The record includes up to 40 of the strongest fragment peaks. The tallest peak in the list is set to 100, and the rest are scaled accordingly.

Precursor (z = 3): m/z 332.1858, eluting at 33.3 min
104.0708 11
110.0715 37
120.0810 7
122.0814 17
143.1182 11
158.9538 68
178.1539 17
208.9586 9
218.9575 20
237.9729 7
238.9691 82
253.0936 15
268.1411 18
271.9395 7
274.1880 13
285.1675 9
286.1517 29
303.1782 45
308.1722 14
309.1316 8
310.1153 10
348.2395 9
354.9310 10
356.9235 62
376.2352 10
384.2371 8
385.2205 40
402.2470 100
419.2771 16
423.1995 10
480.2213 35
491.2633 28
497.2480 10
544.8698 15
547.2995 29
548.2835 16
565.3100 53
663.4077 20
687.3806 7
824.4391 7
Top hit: GLHDGIQRV
Reliability: firm
Lower-ranked matches: n/a
Precursor mass error: -0.0 ppm
Matched intensity: 31%
Backbone bonds with an ion: 6 of 8
Neutral mass: 993.536 Da
Residues whose order the peaks leave open: G1-L2, R8-V9
Ions assigned:
mz,ion
274.1880,y2
402.2470,y3
687.3806,y6
824.4391,y7
308.1722,b3
423.1995,b4
480.2213,b5
384.2371,y3-H2O
385.2205,y3-NH3
143.1182,a2
310.1153,internal-HDG
110.0715,immonium H

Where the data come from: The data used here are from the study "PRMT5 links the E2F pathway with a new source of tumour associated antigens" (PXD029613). Taxon: Homo sapiens. Immunopeptidomics of HLA class I peptides from HCT116 colon cancer cells treated with the PRMT5 inhibitor T1-44 or DMSO vehicle. The aim is to find retained-intron-derived peptides presented on MHC class I after PRMT5 inhibition. Sample conditions: strain: HCT116; material: colon cancer cells. No digest: the peptides were measured without adding a protease. What were the spectra measured on? Orbitrap Fusion Lumos.